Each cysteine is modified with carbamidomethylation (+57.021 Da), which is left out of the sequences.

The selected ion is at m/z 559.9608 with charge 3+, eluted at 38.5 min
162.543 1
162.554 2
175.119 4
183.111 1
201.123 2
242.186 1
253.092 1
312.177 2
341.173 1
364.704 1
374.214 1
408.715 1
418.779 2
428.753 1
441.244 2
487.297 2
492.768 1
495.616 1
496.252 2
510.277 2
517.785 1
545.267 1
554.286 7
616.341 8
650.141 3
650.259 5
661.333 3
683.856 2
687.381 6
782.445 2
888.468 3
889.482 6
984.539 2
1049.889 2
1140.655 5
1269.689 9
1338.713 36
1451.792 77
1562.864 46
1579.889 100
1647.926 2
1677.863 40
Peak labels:
y1+ +R: 175.119
y3+ +QA: 374.214
y4+ +L: 487.297
y5+ +E: 616.341
y6+ +A: 687.381
y9+ +PTV: 984.539
y10+ +R: 1140.655
y11+ +E: 1269.689
b2+ +KL: 242.186
b8++: 496.252
y12-H3PO4+: 1338.713
y13-H3PO4+: 1451.792
prec-NH3+++: 554.286
prec+: 1677.863
int(TV-H2O): 183.111
int(TV): 201.123
Likeliest peptide: KLS[Phospho]ERPTVAELQAR, probability 98%
Molecular formula: C68H121N22O25P; Theoretical neutral mass: 1676.8611 Da; Precursor mass error: -0.3 ppm; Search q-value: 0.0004; Measured neutral mass: 1676.861 Da

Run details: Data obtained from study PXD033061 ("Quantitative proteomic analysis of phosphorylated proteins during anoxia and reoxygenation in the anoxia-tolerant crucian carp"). Biological source: Carassius carassius. Sample details: material: brain; extract: phosphopeptides (TiO2 enrichment). Cleavage enzyme: trypsin. The data come from Q Exactive.